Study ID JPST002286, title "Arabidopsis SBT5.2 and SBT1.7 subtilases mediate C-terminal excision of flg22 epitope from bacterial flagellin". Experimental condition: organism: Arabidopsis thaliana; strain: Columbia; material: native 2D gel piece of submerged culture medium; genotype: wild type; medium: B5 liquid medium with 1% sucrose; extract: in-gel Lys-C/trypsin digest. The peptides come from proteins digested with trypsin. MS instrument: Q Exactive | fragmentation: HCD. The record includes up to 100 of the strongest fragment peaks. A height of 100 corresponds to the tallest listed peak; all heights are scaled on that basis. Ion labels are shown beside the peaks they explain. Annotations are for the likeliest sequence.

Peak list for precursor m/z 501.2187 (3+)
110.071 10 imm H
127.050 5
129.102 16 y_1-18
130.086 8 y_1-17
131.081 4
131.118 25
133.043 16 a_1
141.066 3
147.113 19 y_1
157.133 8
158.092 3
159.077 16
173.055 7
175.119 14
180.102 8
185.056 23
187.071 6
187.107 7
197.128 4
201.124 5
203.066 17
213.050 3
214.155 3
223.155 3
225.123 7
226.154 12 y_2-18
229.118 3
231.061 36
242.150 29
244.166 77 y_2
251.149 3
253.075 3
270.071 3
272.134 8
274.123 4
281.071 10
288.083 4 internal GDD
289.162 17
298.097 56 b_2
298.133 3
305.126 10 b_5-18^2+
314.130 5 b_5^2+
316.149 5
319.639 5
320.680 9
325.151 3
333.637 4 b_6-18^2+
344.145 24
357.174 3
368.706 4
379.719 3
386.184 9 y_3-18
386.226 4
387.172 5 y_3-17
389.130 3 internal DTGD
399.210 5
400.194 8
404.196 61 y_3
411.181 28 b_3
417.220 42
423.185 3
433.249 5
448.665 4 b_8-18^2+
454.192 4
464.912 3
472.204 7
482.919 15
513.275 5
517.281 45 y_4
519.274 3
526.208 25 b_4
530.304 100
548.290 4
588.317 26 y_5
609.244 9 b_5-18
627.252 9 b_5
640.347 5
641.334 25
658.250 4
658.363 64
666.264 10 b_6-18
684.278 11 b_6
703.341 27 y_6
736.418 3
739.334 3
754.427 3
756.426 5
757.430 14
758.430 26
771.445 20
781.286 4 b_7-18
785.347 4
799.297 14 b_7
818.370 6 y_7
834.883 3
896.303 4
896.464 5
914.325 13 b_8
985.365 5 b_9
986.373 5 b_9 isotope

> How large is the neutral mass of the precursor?
Neutral mass: 1500.634 Da; formula: (m/z − 1.00728) × 3.

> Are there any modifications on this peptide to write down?
Yes (carbamidomethylation on C1 and carbamidomethylation on C11).

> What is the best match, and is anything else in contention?
  C[+57.0215]HIDTGDDAIC[+57.0215]PK [confident]